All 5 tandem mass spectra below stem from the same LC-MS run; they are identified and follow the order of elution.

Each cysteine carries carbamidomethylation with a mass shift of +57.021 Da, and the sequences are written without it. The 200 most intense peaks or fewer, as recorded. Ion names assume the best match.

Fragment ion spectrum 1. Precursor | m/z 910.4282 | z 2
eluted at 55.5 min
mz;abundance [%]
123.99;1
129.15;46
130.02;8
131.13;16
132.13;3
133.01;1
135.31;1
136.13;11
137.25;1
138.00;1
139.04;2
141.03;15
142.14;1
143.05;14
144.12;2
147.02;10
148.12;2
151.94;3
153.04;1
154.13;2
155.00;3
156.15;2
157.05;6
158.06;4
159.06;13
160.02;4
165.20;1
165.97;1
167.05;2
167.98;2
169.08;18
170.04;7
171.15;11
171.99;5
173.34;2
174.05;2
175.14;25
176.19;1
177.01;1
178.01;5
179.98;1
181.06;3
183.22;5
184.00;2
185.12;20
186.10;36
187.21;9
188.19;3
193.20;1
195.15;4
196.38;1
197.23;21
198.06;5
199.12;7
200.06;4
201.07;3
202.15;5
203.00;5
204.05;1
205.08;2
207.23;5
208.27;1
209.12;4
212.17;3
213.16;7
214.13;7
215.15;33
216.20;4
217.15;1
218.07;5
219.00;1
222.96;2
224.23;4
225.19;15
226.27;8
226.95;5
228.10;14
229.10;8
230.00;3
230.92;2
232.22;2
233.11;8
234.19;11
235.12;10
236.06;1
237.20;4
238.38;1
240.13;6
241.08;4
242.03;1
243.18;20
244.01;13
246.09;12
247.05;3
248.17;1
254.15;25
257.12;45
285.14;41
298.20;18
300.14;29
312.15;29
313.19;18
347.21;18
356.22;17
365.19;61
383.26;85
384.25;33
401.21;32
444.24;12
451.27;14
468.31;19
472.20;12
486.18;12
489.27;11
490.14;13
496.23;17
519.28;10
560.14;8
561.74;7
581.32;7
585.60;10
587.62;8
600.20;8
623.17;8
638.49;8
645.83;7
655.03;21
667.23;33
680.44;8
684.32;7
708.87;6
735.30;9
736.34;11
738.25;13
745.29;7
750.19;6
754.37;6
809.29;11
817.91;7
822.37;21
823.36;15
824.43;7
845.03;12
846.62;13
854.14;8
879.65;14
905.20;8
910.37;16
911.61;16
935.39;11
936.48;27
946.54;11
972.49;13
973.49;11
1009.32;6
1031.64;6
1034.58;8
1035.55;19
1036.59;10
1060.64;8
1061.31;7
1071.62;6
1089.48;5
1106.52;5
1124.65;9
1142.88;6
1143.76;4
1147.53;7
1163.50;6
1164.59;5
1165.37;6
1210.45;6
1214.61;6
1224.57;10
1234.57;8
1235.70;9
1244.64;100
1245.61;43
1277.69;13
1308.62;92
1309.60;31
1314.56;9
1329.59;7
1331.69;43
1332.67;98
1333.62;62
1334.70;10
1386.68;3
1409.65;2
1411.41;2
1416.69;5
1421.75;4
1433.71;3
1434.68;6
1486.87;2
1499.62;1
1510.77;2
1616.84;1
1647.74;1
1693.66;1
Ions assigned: 175.14 = y1; 519.28 = y4; 735.30 = y6; 822.37 = y7; 935.39 = y8; 468.31 = y8(2+); 1034.58 = y9; 1163.50 = y10; 1234.57 = y11; 1331.69 = y12; 143.05 = b2; 257.12 = b3; 489.27 = b5; 157.05 = y1-18; 1314.56 = y12-17; 240.13 = b3-17; 472.20 = b5-17; 1164.59 = y10 13C
Sequence: AANMTPAEVLSSESQER (0.90)

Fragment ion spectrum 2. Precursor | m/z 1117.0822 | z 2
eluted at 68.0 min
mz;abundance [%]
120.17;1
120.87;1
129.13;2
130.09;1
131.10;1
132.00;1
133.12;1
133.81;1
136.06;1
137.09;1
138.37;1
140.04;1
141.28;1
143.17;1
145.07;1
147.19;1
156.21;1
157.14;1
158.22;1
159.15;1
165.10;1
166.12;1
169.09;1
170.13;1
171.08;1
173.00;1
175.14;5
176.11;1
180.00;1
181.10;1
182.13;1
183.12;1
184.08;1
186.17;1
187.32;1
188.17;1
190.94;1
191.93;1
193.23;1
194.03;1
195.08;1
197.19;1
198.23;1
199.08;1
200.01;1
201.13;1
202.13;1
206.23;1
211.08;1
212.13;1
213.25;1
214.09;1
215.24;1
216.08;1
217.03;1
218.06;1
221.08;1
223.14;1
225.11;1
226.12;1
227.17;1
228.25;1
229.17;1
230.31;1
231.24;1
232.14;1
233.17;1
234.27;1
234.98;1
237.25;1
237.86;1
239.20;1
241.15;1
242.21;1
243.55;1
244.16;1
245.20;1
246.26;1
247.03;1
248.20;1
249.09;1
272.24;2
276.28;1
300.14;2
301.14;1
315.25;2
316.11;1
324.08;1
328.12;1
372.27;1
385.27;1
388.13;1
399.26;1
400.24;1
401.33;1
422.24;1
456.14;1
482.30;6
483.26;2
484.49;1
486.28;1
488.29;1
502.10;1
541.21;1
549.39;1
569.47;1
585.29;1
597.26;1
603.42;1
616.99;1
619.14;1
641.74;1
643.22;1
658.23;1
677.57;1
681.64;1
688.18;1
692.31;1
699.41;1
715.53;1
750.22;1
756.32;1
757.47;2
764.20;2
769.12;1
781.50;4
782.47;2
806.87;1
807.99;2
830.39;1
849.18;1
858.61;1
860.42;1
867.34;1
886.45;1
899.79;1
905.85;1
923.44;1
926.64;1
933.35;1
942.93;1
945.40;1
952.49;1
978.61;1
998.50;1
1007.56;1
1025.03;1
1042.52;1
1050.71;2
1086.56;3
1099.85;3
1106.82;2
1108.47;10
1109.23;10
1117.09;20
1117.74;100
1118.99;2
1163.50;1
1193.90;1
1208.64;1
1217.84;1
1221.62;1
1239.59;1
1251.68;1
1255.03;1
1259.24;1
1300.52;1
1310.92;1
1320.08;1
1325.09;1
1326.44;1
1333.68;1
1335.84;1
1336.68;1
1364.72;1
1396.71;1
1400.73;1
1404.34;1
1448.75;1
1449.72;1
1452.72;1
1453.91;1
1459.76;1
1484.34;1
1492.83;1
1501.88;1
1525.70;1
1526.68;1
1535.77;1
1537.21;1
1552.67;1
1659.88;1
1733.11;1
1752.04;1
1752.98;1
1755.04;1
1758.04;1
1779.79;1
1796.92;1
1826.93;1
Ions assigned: 175.14 = y1; 482.30 = y4; 597.26 = y5; 1310.92 = y12; 1452.72 = y14; 781.50 = b7; 923.44 = b9; 1335.84 = b13; 1448.75 = b14; 1535.77 = b15; 1752.04 = b17; 157.14 = y1-18; 244.16 = y2-18; 245.20 = y2-17; 1364.72 = y13-17; 237.25 = b2-17; 1007.56 = b10-17; 129.13 = a1; 226.12 = a2; 1108.47 = precursor-18(2+); 136.06 = imm Y; 483.26 = y4 13C; 782.47 = b7 13C
Sequence: RPALNNDAATIVVLSTDGYSR (0.90)

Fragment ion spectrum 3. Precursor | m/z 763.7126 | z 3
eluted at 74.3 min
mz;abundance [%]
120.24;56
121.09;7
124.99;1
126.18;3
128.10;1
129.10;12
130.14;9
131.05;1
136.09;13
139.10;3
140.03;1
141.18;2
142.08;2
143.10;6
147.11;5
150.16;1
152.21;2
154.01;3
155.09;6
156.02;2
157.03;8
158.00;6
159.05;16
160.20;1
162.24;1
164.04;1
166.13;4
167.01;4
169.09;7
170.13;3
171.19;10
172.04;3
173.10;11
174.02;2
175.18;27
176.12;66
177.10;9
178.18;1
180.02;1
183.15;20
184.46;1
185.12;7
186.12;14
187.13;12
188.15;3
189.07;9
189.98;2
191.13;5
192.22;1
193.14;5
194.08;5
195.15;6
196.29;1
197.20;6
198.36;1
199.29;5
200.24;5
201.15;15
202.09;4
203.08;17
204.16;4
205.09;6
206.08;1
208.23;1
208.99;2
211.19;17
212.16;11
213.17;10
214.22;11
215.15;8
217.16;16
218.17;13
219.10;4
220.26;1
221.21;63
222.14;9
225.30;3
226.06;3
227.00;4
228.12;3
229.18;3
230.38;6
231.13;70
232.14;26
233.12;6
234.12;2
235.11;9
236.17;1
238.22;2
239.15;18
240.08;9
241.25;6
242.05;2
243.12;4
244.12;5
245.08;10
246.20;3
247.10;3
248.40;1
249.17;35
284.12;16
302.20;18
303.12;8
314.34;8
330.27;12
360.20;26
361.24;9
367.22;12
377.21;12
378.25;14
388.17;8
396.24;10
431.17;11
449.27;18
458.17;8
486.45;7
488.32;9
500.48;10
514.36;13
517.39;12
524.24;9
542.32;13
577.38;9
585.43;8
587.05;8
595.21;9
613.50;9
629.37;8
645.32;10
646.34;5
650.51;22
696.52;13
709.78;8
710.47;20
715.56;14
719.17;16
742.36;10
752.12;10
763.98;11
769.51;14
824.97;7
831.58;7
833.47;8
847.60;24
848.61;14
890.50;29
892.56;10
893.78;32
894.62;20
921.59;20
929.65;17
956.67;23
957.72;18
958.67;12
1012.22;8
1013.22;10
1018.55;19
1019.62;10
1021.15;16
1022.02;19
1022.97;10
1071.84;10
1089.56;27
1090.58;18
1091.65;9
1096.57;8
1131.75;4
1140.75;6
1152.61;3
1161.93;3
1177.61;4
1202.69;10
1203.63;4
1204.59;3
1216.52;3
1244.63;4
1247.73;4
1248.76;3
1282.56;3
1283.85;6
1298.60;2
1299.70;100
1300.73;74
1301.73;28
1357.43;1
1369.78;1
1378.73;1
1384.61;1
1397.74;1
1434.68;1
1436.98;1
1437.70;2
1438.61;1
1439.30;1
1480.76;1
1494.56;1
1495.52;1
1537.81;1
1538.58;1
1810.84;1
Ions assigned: 175.18 = y1; 232.14 = y2; 166.13 = y3(2+); 517.39 = y4; 645.32 = y5; 833.47 = y7; 890.50 = y8; 1018.55 = y9; 1089.56 = y10; 1202.69 = y11; 1299.70 = y12; 650.51 = y12(2+); 719.17 = y13(2+); 1537.81 = y14; 769.51 = y14(2+); 847.60 = y16(2+); 956.67 = y18(2+); 1071.84 = y20(2+); 249.17 = b2; 378.25 = b3; 449.27 = b4; 214.22 = y2-18; 231.13 = b2-18; 360.20 = b3-18; 431.17 = b4-18; 221.21 = a2; 120.24 = imm F; 159.05 = imm W; 361.24 = b3-18 13C; 646.34 = y5 13C; 1019.62 = y9 13C; 1090.58 = y10 13C; 1203.63 = y11 13C; 1300.73 = y12 13C
Sequence: FTEAFGVTHPIAQGGMQWVGR (0.99)

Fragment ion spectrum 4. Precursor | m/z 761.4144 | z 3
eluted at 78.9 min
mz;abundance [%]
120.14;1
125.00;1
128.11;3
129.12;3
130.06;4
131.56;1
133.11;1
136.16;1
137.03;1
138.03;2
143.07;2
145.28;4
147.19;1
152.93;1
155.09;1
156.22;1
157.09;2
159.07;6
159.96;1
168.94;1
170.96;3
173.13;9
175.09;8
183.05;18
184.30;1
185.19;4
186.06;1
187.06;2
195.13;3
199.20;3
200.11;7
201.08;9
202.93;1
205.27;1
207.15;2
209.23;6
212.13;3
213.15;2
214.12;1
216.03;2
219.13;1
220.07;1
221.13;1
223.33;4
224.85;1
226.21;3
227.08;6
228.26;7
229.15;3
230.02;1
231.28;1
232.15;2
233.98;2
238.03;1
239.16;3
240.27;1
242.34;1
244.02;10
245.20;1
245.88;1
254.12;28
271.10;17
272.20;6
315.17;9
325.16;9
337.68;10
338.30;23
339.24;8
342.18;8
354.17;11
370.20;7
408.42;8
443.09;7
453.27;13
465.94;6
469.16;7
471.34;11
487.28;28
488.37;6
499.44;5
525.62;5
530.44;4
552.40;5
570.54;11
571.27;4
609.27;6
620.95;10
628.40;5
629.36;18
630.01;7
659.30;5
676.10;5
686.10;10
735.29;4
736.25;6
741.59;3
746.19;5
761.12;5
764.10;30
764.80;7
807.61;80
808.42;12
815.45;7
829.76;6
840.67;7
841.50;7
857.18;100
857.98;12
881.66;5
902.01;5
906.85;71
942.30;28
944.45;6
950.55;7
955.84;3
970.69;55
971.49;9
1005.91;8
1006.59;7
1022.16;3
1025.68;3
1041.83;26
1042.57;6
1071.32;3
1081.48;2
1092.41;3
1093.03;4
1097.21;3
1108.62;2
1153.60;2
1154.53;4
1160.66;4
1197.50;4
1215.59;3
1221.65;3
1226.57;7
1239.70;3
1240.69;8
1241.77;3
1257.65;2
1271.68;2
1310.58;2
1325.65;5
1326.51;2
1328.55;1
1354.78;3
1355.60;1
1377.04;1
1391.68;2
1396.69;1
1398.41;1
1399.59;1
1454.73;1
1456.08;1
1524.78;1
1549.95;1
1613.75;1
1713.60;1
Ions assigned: 175.09 = y1; 232.15 = y2; 487.28 = y5; 659.30 = y7; 815.45 = y8; 408.42 = y8(2+); 1160.66 = y11; 629.36 = y12(2+); 686.10 = y13(2+); 764.10 = y15(2+); 807.61 = y16(2+); 857.18 = y17(2+); 906.85 = y18(2+); 942.30 = y19(2+); 970.69 = y20(2+); 1005.91 = y21(2+); 1041.83 = y22(2+); 1092.41 = y23(2+); 201.08 = b2; 471.34 = b6; 570.54 = b7; 1025.68 = b12; 183.05 = b2-18; 254.12 = b3-18; 325.16 = b4-18; 453.27 = b6-18; 552.40 = b7-18; 173.13 = a2; 315.17 = a4; 244.02 = a3 or y5(2+); 488.37 = y5 13C
Sequence: VTAAGAVVSGVIPMVDRGDIAAGR (0.99)

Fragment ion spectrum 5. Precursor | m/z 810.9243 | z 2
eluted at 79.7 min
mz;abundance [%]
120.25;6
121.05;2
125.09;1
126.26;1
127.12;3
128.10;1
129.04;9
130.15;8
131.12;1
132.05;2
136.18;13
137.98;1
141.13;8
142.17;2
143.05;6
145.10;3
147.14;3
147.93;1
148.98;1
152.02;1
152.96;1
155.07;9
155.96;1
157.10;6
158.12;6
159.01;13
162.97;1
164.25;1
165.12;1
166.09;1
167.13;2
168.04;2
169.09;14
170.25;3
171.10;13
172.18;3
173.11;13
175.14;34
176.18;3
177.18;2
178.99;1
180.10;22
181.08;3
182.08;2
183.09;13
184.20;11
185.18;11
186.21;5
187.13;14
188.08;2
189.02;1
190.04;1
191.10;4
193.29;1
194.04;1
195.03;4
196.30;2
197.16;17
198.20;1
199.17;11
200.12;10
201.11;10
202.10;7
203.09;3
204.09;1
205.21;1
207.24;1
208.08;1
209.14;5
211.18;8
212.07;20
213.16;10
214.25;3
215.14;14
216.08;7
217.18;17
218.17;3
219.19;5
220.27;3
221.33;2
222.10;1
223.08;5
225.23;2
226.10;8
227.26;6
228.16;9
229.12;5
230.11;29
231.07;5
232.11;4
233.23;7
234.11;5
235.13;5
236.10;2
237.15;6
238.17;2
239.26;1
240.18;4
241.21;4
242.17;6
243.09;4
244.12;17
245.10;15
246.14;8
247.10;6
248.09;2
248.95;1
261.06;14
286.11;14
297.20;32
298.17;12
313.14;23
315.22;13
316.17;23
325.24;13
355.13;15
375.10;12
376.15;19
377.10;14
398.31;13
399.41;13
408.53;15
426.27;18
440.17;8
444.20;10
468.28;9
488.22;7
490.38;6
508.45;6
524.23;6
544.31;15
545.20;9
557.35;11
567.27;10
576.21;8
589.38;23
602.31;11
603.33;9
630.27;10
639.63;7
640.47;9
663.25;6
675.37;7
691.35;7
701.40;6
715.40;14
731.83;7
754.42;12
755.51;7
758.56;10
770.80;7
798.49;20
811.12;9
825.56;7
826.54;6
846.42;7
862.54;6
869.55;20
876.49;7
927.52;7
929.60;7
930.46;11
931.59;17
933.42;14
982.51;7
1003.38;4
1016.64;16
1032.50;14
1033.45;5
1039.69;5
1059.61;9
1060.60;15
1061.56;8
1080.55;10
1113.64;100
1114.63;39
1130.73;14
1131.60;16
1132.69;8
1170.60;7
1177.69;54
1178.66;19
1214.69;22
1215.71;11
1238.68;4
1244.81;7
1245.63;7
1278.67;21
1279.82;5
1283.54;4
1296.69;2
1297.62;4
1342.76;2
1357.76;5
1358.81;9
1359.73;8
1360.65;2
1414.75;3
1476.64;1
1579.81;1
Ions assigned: 175.14 = y1; 602.31 = y5; 715.40 = y6; 862.54 = y7; 933.42 = y8; 1080.55 = y9; 1177.69 = y10; 589.38 = y10(2+); 1278.67 = y11; 129.04 = b2; 230.11 = b3; 444.20 = b5; 157.10 = y1-18; 158.12 = y1-17; 212.07 = b3-18; 325.24 = b4-18; 426.27 = b5-18; 315.22 = a4; 120.25 = imm F; 1178.66 = y10 13C; 1279.82 = y11 13C
Sequence: AGTITPFAM(+15.99)IQLADR (0.99)

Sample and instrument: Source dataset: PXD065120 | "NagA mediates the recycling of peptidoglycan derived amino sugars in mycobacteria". Source species: Mycolicibacterium smegmatis. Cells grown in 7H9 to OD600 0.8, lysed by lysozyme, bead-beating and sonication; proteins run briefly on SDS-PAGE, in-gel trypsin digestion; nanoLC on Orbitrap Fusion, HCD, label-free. Experimental condition: material: whole cells; medium: Middlebrook 7H9; time: mid-exponential phase (OD600 0.8); genotype: wild type. For digestion, trypsin was used. Measured on Orbitrap Fusion. Fragment m/z values are accurate only to about 0.5.